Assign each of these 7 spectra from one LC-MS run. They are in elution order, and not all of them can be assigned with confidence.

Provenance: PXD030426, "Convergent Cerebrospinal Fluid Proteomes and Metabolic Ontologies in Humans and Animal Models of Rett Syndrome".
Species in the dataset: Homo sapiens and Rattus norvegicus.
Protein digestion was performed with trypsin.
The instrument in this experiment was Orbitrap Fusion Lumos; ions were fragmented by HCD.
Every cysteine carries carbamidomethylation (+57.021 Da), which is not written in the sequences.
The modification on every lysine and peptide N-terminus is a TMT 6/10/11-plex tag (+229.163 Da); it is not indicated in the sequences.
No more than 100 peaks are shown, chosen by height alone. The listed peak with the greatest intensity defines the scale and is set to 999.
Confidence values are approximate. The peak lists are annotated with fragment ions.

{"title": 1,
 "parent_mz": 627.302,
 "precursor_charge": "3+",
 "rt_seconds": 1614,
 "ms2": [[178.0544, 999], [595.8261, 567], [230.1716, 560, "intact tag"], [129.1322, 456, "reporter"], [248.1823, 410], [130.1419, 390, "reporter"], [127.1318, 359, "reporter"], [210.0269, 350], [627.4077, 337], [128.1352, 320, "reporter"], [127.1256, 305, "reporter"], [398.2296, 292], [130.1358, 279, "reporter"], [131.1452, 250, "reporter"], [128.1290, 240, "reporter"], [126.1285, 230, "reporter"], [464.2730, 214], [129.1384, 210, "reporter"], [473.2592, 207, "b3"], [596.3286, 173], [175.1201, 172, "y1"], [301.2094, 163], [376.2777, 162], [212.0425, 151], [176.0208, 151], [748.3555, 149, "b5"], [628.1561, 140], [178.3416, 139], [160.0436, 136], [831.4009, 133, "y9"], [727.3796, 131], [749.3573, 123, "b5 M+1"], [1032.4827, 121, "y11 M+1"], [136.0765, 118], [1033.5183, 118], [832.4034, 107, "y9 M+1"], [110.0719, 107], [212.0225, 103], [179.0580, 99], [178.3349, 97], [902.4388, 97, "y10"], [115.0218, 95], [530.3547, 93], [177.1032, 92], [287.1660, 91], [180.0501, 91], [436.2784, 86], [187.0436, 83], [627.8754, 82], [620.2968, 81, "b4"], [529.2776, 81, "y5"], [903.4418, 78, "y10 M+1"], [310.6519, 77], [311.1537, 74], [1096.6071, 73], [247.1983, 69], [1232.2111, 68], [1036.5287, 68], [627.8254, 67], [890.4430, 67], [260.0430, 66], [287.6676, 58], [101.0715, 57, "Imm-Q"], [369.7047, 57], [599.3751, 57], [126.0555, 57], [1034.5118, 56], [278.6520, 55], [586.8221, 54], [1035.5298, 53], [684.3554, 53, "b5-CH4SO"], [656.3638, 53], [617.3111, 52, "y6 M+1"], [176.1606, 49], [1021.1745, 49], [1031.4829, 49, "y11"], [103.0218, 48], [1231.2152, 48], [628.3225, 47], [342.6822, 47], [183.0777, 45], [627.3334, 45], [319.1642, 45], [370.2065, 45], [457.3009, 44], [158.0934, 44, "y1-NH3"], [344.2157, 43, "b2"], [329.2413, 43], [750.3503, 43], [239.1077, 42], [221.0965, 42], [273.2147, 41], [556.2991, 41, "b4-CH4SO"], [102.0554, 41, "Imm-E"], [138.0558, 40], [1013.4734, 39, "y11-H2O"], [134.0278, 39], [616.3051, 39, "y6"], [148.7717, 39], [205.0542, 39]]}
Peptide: GGEM[Oxidation]QVEAGGTSPAGER as its M+2 isotope
How sure: 0.90
Protein's organism: Homo sapiens
Measured neutral mass: 1878.884 Da (M+2 peak)

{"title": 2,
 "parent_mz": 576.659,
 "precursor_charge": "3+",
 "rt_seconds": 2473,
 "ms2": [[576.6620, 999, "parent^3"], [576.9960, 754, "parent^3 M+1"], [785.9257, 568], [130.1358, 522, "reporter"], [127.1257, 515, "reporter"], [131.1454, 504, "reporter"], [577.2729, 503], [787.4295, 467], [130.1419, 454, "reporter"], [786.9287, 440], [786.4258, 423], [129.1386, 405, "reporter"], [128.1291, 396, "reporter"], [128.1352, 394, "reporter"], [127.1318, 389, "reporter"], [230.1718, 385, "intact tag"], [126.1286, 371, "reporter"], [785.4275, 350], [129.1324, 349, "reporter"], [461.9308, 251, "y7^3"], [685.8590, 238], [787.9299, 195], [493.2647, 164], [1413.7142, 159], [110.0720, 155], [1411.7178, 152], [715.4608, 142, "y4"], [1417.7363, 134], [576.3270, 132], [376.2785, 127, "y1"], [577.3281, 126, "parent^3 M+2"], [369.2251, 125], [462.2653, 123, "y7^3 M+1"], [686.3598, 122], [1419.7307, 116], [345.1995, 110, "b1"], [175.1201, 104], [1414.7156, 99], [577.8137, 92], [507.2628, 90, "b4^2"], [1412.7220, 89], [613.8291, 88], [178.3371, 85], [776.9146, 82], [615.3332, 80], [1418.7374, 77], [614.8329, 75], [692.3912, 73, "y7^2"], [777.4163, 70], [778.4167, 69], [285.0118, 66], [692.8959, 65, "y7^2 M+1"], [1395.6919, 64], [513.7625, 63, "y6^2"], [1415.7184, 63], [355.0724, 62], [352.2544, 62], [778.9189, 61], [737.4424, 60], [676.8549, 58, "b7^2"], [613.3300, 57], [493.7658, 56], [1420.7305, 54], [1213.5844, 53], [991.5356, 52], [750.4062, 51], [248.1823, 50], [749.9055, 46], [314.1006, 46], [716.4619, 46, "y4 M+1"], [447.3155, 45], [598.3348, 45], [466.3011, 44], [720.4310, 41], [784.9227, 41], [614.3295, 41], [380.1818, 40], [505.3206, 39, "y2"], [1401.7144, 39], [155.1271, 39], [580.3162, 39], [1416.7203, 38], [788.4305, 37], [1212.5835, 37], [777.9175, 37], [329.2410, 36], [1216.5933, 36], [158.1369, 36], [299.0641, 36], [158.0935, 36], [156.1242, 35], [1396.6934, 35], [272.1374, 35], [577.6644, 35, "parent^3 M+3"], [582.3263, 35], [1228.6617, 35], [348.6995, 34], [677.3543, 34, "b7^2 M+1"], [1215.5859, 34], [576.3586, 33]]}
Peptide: DKCEPLEK and a sodium ion in place of a proton (+21.982 Da), position not fixed by the fragments
How sure: 0.40
Measured neutral mass: 1726.955 Da

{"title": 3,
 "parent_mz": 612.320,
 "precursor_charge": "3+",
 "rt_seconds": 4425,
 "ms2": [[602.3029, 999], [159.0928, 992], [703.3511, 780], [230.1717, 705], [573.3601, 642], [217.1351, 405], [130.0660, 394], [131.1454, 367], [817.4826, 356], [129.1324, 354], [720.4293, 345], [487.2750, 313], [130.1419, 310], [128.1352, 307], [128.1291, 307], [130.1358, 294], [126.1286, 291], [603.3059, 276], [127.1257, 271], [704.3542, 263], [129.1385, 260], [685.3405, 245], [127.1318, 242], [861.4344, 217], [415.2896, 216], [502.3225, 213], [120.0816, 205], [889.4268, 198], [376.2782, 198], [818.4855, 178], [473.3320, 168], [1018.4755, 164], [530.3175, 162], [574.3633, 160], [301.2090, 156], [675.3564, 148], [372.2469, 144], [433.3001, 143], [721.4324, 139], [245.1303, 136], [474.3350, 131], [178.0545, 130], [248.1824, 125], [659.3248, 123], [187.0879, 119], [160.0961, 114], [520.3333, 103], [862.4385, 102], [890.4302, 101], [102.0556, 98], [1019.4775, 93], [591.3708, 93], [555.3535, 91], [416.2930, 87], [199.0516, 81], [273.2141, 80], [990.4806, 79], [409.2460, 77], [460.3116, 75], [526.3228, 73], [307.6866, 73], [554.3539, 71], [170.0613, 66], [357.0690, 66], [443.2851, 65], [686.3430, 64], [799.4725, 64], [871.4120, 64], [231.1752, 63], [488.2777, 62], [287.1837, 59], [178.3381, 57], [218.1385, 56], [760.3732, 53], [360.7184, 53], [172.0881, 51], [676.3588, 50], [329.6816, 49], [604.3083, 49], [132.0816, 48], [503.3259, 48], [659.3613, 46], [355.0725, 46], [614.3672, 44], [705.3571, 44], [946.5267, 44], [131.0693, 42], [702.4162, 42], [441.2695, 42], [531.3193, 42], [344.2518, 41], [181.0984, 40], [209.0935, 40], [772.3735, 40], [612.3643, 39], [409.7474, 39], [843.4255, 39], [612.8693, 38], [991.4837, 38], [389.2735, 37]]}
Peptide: none found
Measured neutral mass: 1833.938 Da

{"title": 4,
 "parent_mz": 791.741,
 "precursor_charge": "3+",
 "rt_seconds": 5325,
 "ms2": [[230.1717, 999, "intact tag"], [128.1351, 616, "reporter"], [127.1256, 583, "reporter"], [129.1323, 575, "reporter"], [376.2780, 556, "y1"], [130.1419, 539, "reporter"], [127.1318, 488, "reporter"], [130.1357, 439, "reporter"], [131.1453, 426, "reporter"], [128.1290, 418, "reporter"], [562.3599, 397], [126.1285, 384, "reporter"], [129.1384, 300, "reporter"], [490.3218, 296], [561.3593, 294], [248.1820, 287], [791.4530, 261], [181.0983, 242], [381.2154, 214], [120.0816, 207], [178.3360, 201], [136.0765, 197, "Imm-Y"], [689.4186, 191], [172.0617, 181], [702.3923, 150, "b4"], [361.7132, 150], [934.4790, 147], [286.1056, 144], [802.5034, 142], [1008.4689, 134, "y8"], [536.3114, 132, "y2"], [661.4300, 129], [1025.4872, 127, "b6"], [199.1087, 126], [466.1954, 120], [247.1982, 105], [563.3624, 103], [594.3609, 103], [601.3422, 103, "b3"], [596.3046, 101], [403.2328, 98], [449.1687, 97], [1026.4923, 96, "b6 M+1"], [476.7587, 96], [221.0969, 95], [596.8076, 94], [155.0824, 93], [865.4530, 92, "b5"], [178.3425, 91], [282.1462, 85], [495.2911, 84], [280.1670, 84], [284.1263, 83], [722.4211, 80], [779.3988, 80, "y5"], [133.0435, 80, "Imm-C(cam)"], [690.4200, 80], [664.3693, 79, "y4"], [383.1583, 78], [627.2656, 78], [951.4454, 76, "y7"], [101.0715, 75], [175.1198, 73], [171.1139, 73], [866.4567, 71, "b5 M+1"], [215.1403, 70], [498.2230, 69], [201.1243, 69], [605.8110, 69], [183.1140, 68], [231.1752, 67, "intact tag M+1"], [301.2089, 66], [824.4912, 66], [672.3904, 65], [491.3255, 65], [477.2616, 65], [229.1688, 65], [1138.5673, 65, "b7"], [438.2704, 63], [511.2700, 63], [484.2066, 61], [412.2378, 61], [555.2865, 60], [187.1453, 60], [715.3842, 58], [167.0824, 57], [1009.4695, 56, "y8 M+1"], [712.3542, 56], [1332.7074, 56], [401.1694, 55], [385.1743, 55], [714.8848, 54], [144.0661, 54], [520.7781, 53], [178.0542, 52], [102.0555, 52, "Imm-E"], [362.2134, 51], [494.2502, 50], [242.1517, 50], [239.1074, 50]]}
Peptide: EIETYCLLIGGDDGACK as its M+1 isotope
How sure: 0.90
Protein's organism: Homo sapiens
Measured neutral mass: 2372.201 Da (M+1 peak)

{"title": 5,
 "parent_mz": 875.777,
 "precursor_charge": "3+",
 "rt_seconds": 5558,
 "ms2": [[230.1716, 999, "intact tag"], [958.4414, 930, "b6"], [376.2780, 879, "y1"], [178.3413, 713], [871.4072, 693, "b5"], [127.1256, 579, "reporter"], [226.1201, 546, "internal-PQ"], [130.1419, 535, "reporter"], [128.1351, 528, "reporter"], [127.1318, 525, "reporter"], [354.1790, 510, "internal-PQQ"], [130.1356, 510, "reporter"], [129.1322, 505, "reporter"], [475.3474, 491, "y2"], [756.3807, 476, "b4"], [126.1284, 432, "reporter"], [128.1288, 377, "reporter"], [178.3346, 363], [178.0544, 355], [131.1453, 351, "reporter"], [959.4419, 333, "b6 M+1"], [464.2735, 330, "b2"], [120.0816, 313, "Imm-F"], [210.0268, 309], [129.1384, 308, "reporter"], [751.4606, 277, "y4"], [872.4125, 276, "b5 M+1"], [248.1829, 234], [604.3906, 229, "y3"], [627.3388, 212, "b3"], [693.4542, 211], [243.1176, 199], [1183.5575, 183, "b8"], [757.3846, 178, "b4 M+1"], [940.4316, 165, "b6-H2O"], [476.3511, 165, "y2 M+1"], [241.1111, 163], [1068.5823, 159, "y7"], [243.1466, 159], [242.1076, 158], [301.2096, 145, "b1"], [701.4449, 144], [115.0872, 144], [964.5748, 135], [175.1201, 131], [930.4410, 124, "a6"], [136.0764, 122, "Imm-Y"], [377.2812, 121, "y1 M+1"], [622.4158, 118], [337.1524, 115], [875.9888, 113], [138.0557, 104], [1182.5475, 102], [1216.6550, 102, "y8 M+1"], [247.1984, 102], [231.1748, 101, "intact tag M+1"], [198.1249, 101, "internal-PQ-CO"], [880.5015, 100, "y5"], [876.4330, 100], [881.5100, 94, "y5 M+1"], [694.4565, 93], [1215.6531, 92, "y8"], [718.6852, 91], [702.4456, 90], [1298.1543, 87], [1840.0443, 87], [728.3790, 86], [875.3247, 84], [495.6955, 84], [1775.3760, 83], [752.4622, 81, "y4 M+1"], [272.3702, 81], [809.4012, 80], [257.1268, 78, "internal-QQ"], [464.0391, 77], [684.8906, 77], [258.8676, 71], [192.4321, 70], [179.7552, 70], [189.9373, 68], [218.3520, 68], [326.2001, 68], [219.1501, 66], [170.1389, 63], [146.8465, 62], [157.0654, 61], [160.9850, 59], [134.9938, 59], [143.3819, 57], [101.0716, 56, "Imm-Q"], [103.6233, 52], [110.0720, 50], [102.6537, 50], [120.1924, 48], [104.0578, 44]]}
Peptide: AYYEN[Deamidated]SPQQVFSTEFEVK
How sure: 0.99
Protein's organism: Homo sapiens
Measured neutral mass: 2624.309 Da

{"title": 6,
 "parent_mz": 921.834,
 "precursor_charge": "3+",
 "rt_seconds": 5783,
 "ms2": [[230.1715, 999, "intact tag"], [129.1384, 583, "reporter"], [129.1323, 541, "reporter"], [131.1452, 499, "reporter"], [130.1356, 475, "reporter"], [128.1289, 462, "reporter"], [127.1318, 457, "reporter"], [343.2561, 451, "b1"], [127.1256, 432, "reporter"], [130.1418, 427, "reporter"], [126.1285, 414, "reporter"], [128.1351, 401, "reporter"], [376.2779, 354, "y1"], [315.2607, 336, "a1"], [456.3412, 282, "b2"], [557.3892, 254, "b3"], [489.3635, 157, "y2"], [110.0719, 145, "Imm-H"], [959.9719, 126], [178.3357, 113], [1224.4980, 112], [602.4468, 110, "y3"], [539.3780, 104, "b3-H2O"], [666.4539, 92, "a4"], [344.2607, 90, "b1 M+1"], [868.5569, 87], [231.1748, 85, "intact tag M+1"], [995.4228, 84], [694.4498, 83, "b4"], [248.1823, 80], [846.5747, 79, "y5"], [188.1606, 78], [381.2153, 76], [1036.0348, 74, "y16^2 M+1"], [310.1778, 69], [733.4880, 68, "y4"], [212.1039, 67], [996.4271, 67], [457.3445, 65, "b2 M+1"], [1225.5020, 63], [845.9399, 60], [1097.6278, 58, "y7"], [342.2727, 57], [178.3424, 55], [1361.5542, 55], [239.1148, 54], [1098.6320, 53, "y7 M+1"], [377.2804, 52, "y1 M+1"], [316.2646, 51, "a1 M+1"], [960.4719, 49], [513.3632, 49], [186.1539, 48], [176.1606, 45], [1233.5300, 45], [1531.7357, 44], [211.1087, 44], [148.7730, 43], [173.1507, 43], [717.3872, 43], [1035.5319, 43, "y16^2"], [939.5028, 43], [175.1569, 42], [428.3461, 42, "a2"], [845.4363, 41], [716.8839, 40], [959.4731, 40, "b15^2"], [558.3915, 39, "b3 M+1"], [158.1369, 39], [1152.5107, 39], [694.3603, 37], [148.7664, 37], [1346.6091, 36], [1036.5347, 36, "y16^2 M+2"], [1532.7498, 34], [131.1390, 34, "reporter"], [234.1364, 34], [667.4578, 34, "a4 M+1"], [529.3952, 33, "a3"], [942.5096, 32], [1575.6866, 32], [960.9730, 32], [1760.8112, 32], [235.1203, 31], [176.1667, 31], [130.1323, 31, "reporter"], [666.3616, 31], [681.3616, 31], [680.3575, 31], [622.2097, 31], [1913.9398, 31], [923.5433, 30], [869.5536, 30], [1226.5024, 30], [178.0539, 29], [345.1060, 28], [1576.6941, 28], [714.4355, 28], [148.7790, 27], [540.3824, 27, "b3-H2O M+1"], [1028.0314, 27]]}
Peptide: IITHPNFNGNTLDNDIMLIK plus a sodium ion in place of a proton (+21.982 Da), site not determined
How sure: 0.90
Protein's organism: Sus scrofa
Measured neutral mass: 2762.480 Da

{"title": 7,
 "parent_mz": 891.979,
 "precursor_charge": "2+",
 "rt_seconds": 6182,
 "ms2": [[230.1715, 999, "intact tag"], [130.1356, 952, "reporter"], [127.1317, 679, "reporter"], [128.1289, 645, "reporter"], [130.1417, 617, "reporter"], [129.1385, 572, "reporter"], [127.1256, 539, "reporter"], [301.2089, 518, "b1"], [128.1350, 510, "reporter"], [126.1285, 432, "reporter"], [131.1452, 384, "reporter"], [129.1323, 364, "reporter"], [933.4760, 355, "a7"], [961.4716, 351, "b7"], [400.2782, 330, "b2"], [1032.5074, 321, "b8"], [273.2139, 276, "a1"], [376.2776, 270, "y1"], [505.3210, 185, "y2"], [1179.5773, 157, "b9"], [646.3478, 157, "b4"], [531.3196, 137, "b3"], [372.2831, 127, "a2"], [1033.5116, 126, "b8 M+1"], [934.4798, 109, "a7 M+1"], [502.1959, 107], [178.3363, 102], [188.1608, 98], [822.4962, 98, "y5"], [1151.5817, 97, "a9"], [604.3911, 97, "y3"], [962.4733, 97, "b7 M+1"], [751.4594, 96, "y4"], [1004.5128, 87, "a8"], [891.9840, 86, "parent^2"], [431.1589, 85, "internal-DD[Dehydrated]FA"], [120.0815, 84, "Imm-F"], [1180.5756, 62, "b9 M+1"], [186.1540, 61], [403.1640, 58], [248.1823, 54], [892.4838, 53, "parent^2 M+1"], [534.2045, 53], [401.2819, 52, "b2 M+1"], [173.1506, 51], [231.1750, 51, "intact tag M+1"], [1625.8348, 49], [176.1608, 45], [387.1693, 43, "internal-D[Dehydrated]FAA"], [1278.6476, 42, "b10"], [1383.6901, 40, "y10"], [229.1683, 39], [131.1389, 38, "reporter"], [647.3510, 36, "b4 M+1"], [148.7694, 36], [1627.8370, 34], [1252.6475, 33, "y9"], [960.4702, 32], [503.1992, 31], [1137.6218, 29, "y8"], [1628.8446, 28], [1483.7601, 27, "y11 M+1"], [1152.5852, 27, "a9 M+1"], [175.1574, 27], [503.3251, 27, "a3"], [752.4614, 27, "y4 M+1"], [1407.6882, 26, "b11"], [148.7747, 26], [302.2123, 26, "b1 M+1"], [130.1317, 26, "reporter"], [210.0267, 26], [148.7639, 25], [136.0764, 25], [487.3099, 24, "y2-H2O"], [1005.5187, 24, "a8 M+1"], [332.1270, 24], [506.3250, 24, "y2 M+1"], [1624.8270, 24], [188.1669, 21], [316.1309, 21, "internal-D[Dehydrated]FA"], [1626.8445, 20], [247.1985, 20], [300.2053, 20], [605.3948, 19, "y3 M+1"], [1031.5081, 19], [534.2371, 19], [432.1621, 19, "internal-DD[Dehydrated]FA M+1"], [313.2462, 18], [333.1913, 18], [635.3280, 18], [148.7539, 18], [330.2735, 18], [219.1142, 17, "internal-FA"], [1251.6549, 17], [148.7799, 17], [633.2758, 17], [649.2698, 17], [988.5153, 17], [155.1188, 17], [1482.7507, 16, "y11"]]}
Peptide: AVMDD[Dehydrated]FAAFVEK
How sure: 0.85
Protein's organism: Homo sapiens
Measured neutral mass: 1781.943 Da